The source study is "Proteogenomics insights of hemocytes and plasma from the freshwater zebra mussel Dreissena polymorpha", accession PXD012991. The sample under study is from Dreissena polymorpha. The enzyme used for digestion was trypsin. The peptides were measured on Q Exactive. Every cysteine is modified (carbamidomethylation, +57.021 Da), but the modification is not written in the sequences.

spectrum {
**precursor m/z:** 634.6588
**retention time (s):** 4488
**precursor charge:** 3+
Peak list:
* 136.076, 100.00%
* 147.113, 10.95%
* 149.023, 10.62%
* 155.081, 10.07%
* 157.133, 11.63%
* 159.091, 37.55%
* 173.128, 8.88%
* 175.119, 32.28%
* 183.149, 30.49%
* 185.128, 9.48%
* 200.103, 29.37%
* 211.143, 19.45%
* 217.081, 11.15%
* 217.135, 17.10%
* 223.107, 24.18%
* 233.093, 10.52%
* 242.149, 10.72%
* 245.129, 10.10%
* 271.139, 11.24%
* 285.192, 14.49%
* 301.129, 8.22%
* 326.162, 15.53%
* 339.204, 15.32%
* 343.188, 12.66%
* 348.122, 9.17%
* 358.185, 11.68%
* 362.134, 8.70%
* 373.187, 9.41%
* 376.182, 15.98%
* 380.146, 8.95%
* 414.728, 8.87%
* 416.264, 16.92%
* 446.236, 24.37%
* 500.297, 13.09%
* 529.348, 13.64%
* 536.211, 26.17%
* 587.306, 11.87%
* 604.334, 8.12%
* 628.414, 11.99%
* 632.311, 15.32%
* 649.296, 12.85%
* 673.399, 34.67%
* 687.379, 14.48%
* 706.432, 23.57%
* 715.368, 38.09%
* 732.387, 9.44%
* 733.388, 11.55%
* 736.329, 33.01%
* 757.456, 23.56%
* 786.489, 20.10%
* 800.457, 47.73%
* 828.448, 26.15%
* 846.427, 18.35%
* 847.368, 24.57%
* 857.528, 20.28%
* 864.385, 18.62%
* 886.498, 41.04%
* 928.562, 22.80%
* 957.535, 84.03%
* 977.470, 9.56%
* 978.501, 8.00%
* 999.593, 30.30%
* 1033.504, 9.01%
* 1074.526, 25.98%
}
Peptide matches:
1. WRPFQLPLQSLCGGDK 99%
Precursor error: -3.8 ppm
Intensity explained: 32%
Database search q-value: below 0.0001
Organism: Dreissena polymorpha
Observed mass: 1900.955 Da
Residues the ladder does not order: W1-R2, P3-F4, G13-D15
Annotated peaks: 147.113 y1 | 376.182 y4 | 536.211 y5 | 649.296 y6 | 736.329 y7 | 864.385 y8 | 977.470 y9 | 1074.526 y10 | 343.188 b2 | 587.306 b4 | 715.368 b5 | 358.185 b5++ | 828.448 b6 | 414.728 b6++ | 847.368 y8-NH3 | 326.162 b2-NH3 | 800.457 a6 | 339.204 int(QLP) | 373.187 int(PFQ) | 159.091 Imm-W